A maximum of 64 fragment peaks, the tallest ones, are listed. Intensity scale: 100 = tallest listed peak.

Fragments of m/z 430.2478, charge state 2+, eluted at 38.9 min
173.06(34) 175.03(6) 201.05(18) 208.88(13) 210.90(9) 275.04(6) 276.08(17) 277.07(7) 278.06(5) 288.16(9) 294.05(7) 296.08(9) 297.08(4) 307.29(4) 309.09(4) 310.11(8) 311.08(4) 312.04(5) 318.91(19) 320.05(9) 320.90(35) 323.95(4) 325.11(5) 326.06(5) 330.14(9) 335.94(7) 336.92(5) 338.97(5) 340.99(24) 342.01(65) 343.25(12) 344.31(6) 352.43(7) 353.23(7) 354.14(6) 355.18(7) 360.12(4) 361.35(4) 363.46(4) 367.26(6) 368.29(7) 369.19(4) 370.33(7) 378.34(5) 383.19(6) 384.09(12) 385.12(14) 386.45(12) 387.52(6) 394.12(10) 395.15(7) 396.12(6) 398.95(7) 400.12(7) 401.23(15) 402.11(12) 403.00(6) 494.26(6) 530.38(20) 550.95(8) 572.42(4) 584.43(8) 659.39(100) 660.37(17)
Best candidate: LSEEILR
How sure: unlikely
Also possible: SIEEIIR (unlikely)
Observed mass: 858.481 Da
Ions assigned for the first candidate: 173.06 a2; 175.03 y1; 201.05 b2; 288.16 y2; 312.04 b3-H2O; 330.14 b3; 401.23 y3; 530.38 y4; 659.39 y5; 660.37 y5 M+1

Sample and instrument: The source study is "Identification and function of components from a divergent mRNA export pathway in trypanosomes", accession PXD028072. The sample under study is from Trypanosoma cruzi Dm28c. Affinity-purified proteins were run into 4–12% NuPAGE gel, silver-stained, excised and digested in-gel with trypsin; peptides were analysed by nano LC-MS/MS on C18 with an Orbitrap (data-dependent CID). Experimental condition: strain: Dm28c; genotype: wild type. Peptides were generated by digestion with trypsin. The instrument used was LTQ Orbitrap XL ETD. Fragment tolerance: 0.5 m/z.